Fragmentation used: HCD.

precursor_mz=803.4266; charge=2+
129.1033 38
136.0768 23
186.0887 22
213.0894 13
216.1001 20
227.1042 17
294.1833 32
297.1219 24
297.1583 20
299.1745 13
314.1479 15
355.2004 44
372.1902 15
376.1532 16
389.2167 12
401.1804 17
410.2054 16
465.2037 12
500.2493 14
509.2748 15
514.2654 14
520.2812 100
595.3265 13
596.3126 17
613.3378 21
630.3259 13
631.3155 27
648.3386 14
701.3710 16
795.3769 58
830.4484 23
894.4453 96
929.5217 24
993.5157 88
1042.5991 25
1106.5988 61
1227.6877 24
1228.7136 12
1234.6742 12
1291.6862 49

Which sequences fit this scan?
1. VSQGQLVVM(ox)QPEKF (firm)

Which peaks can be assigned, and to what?
- 186.0887: int. QG
- 216.1001: int. SQ
- 227.1042: int. PE
- 294.1833: y2
- 297.1583: b3-H2O
- 299.1745: int. GQL
- 314.1479: int. QGQ
- 355.2004: int. PEK
- 372.1902: b4
- 401.1804: int. SQGQ
- 500.2493: b5
- 520.2812: y4
- 595.3265: b6-H2O
- 596.3126: b6-NH3
- 613.3378: b6
- 630.3259: y5-H2O
- 631.3155: y5-NH3
- 648.3386: y5
- 701.3710: y12-H2O²⁺
- 795.3769: y6
- 830.4484: y7-CH4SO
- 894.4453: y7
- 929.5217: y8-CH4SO
- 993.5157: y8
- 1042.5991: y9-CH4SO
- 1106.5988: y9
- 1227.6877: y11-CH4SO
- 1291.6862: y11

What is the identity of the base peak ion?
The peak at m/z 520.2812 is y4: the last 4 residues (PEKF), charge 1+.

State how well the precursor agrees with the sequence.
From the calculated m/z, 803.4189, an error of +9.6 ppm follows.

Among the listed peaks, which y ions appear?
y2, y4, y5, y6, y7, y8, y9 and y11.

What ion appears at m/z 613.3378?
That peak, m/z 613.3378, is b6: the first 6 residues (VSQGQL), charge 1+.